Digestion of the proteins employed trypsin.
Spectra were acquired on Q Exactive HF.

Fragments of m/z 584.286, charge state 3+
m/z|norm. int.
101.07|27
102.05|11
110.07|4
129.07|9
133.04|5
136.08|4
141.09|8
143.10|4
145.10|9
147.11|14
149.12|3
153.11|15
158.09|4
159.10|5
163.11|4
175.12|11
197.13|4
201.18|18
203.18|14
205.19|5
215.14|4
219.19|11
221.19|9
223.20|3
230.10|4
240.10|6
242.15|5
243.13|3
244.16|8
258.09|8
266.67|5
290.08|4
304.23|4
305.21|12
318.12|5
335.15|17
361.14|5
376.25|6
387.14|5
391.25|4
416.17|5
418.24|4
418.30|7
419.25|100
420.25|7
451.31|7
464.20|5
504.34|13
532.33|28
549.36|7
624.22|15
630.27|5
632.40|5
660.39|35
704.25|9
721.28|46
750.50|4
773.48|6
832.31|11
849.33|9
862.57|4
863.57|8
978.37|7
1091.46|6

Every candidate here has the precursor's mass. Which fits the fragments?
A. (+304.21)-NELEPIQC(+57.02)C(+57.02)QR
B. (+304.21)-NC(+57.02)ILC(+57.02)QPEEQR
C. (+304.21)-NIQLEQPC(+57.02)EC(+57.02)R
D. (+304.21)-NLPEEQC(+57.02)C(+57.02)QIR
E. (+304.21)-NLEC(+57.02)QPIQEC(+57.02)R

C - (+304.21)-NIQLEQPC(+57.02)EC(+57.02)R. b and y ions that find a matching peak: 2 for A, 2 for B, 13 for C, 3 for D and 5 for E.

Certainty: 0.99
Peaks accounted for: {"imm Q": 101.07, "imm E": 102.05, "imm C(cam)": 133.04, "y1-17": 158.09, "y1": 175.12, "internal LE-28": 215.14, "internal PC(+57.02)-28": 230.10, "internal IQ": 242.15, "internal LE": 243.13, "internal PC(+57.02)": 258.09, "internal C(+57.02)E": 290.08, "y2-17": 318.12, "y2": 335.15, "y5(2+)": 361.14, "internal PC(+57.02)E": 387.14, "y6-18(2+)": 416.17, "b1": 419.25, "y3": 464.20, "a2": 504.34, "b2": 532.33, "y4": 624.22, "a3": 632.40, "b3": 660.39, "y5-17": 704.25, "y5": 721.28, "b4": 773.48, "y6-17": 832.31, "y6": 849.33, "y7": 978.37, "y8": 1091.46}